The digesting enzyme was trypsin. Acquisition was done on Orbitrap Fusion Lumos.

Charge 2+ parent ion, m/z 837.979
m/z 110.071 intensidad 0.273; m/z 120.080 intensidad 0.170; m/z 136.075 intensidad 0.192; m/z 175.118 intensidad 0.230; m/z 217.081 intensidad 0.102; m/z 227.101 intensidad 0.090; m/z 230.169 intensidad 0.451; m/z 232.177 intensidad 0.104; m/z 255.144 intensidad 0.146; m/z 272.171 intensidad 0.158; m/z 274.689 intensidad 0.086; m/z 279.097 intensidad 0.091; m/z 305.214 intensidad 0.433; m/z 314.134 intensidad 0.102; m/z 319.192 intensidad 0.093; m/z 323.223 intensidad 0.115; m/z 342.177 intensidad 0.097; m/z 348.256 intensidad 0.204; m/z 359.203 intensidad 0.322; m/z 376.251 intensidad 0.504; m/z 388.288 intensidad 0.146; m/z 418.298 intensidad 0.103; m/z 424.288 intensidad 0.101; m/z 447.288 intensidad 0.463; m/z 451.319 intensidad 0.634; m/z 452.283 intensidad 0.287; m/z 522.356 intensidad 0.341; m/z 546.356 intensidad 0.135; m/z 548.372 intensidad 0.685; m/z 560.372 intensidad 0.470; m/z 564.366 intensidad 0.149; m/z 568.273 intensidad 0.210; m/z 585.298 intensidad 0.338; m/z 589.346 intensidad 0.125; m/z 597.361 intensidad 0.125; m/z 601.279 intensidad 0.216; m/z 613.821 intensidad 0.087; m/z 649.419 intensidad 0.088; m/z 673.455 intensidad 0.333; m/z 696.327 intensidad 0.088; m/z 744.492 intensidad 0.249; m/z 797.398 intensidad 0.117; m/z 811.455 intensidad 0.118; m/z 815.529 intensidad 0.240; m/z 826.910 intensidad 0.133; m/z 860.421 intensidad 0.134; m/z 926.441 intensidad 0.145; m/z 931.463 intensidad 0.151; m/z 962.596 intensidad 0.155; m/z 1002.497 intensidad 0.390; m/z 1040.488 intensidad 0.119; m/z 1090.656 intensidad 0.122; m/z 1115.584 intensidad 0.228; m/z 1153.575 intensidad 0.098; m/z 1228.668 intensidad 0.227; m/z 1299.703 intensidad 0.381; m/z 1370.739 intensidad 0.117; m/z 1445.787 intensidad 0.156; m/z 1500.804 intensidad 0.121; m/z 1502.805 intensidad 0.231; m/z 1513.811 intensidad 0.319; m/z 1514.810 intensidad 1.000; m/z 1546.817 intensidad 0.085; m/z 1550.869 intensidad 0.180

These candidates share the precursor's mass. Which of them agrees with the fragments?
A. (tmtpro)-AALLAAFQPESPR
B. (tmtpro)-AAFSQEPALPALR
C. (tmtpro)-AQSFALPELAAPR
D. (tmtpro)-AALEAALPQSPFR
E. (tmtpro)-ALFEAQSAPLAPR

Chosen: A ((tmtpro)-AALLAAFQPESPR). Series b and y, matched ions: 18 for A, 5 for B, 4 for C, 7 for D and 4 for E.

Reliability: confident, 99%
Annotation: 120.080 Imm-F | 175.118 y1 | 217.081 int. ES | 227.101 int. PE | 255.144 y2-NH3 | 272.171 y2 | 305.214 cleaved tag | 314.134 int. PES | 342.177 y3-NH3 | 348.256 a1 | 359.203 y3 | 376.251 b1 | 447.288 b2 | 560.372 b3 | 568.273 y5-NH3 | 585.298 y5 | 673.455 b4 | 696.327 y6-NH3 | 744.492 b5 | 815.529 b6 | 860.421 y7 | 931.463 y8 | 962.596 b7 | 1002.497 y9 | 1090.656 b8 | 1115.584 y10 | 1228.668 y11 | 1299.703 y12